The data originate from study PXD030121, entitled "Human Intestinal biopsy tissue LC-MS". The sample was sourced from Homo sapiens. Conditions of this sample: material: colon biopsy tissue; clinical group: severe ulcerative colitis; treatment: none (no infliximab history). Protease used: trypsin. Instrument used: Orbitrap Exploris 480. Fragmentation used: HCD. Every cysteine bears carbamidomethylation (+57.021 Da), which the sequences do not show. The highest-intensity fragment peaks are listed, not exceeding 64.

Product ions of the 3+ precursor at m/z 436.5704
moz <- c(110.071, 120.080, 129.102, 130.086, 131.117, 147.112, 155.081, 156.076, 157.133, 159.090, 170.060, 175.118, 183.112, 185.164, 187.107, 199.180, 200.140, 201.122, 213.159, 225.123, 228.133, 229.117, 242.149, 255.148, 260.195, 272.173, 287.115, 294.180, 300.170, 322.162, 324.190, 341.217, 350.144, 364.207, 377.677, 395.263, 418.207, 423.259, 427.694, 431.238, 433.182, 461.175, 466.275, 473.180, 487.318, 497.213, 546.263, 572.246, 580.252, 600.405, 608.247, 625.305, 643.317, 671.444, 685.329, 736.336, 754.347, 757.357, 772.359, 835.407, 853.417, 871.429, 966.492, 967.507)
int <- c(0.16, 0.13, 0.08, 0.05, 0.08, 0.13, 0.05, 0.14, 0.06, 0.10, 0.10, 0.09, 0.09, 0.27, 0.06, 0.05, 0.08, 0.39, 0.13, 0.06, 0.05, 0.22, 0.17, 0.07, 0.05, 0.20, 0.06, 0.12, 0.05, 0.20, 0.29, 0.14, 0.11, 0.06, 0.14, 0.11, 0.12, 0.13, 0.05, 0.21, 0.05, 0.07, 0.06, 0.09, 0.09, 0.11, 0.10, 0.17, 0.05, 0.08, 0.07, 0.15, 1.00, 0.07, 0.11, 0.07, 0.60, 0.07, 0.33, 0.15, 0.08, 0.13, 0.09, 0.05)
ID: no peptide assigned
Measured neutral mass: 1306.689 Da